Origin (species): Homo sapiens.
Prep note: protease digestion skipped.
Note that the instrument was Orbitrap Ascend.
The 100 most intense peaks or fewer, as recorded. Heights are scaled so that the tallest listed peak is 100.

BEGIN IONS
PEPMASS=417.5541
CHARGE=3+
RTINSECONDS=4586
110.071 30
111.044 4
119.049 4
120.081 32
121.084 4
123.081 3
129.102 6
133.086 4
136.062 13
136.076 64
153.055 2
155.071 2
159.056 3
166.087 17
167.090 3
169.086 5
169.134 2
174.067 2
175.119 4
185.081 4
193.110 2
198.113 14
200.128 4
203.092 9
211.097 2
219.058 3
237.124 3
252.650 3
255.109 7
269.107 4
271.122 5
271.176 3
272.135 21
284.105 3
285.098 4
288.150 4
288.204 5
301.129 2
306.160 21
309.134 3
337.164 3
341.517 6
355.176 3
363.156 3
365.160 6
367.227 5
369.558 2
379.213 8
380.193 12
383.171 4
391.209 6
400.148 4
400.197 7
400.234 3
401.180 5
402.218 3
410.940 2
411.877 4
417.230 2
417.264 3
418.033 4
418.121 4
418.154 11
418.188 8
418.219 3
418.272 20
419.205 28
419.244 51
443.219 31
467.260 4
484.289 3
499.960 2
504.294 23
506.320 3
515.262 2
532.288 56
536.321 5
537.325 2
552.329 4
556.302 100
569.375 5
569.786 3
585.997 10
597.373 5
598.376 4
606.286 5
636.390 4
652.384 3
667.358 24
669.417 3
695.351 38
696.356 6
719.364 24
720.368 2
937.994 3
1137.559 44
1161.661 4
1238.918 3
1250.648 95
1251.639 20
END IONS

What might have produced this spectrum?
DRFLYHMRL
Match probability: 99%
Other candidates: none in contention

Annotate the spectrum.
  288.204 y_2
  419.244 y_3
  556.302 y_4
  719.364 y_5
  379.213 y_8^3+
  272.135 b_2
  419.205 b_3
  532.288 b_4
  695.351 b_5
  271.176 y_2-NH3
  402.218 y_3-NH3
  255.109 b_2-NH3
  515.262 b_4-NH3
  391.209 a_3
  504.294 a_4
  667.358 a_5
  411.877 prec-NH3^3+
  1250.648 prec
  269.107 int(HM)
  288.150 int(MR)
  301.129 int(YH)
  417.264 int(RFL)
  110.071 immonium H
  120.081 immonium F
  136.076 immonium Y
  121.084 immonium F isotope
  696.356 b_5 isotope
  720.368 y_5 isotope